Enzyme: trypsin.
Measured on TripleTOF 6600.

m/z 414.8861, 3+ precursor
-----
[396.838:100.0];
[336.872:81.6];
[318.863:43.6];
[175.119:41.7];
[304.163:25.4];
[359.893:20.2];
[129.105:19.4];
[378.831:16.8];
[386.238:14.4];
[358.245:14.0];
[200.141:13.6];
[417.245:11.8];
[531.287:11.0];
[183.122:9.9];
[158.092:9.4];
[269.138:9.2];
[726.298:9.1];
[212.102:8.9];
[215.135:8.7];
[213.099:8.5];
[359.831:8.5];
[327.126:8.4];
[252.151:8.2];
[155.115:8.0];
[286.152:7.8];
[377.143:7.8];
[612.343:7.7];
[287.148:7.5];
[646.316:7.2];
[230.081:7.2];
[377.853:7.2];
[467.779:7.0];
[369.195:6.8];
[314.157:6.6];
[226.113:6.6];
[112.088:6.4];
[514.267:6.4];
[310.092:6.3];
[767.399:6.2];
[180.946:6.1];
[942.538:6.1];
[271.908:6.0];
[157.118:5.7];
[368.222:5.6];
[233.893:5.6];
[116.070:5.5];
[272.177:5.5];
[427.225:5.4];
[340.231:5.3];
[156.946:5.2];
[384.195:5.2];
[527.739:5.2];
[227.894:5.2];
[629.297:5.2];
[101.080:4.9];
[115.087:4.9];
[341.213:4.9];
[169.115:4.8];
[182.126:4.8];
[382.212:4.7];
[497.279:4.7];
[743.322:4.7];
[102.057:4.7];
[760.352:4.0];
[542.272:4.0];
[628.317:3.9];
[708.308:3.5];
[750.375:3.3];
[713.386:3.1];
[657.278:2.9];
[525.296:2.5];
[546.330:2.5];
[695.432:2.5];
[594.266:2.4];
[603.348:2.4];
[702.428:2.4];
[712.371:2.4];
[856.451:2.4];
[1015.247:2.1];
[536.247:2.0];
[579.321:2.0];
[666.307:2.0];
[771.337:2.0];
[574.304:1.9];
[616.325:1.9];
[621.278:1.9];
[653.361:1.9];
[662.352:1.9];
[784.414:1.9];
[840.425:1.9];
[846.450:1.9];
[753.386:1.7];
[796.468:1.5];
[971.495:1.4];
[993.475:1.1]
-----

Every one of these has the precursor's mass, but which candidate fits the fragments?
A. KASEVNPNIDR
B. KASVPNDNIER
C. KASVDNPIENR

KASVPNDNIER, listed as B.

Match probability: 99%
Annotation:
175.119 y_1
304.163 y_2
417.245 y_3
531.287 y_4
646.316 y_5
760.352 y_6
200.141 b_2
386.238 b_4
712.371 b_7
158.092 y_1-NH3
286.152 y_2-H2O
514.267 y_4-NH3
629.297 y_5-NH3
743.322 y_6-NH3
182.126 b_2-H2O
579.321 b_6-H2O
358.245 a_4
112.088 Imm-R-NH3